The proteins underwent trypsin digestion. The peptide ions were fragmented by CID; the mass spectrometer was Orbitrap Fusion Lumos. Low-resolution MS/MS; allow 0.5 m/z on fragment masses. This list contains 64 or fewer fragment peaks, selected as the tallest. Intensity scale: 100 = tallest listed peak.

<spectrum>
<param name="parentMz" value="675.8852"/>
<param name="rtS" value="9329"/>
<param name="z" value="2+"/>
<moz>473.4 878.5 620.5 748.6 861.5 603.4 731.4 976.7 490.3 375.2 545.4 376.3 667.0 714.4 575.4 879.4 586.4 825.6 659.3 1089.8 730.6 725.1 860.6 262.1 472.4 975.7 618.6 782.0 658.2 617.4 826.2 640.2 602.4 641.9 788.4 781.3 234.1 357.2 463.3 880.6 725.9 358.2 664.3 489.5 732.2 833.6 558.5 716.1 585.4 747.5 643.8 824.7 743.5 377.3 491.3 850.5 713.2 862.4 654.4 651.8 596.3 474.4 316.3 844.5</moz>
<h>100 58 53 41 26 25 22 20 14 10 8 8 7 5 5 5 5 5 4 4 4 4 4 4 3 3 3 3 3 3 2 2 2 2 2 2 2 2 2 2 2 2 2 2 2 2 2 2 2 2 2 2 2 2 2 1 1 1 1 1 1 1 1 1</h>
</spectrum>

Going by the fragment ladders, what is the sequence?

Precursor m/z 675.8852, charge 2+, neutral mass 1349.756 Da.

y ions, from the C-terminus, starting at water plus a proton (19.018):
y1 376.3: +357.3 = K(+229.16)
y2 473.4: +97.1 = P
y3 620.5: +147.1 = F
y4 748.6: +128.1 = Q
y5 861.5: +112.9 = L/I
y6 976.7: +115.2 = D
y7 1089.8: +113.1 = L/I
What remains between the final y ion and the whole peptide (MH+)? 261.0 = tentatively C(+57.02) + T, or F + N, or M(+15.99) + N, order unknown

Starting from a proton (1.007), the b series reads from the N-terminus:
b2 262.1: +261.1 = tentatively C(+57.02) + T, or F + N, or M(+15.99) + N, order unknown
b3 375.2: +113.1 = L/I
b4 490.3: +115.1 = D
b5 603.4: +113.1 = L/I
b6 731.4: +128.0 = Q
b7 878.5: +147.1 = F
b8 975.7: +97.2 = P
Remainder from the last b ion to MH+ minus water: 357.1 = K(+229.16)

The steps fix [261.1 Da]LDLQFPK[TMT6plex], where a mass stands for residues that they leave open. I and L are not distinguished.

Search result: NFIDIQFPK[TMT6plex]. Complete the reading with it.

261.1: NF, 261.111 by calculation
Peptide mass: 1349.755 Da (calculated).

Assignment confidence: 99%
Ions assigned: y2 473.4, b7 878.5, y3 620.5, y4 748.6, y5 861.5, b5 603.4, b6 731.4, y6 976.7, b4 490.3, b3 375.2, y7 2+ 545.4, y1 376.3, p-H2O 2+ 667.0, b6-NH3 714.4, a5 575.4, b7 isotope 879.4, b5-NH3 586.4, y7 1089.8, b7-H2O 860.6, b2 262.1, b8 975.7, y3-H2O 602.4, y1 isotope 377.3, b4 isotope 491.3, y5 isotope 862.4, y2 isotope 474.4